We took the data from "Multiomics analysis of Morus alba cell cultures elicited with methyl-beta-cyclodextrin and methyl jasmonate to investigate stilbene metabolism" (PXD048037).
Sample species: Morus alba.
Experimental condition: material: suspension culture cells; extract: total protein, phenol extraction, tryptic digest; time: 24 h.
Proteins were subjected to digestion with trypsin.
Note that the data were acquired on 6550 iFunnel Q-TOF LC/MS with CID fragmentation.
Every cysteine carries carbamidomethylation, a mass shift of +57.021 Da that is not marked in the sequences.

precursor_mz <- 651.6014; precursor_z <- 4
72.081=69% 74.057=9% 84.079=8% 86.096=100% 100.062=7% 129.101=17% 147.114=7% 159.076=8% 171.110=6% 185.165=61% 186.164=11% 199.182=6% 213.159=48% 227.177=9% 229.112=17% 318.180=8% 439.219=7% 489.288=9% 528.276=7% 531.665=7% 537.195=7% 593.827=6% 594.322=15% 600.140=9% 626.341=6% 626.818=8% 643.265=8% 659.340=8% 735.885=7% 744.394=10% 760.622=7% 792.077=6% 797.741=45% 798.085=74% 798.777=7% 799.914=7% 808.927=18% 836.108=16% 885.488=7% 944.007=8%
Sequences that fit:
1) VIN(+0.98)DKFGIVEGLMTTVHSITATQK: 0.50
2) VINDKFGIVEGLMTTVHSITATQK as its M+1 isotope: 0.15
A deamidated peptide is hard to tell from a heavier isotope of the unmodified one.
What each peak is, taking the likeliest candidate: 86.096 (imm L/I), 72.081 (imm V), 185.165 (a2), 213.159 (b2), 797.741 (y22+++), 808.927 (y15++), 129.101 (y1-H2O), 744.394 (y14++), 318.180 (int FGI), 659.340 (y12++), 799.914 (y15-H2O++), 735.885 (y14-NH3++), 885.488 (y8), 147.114 (y1), 593.827 (y11++)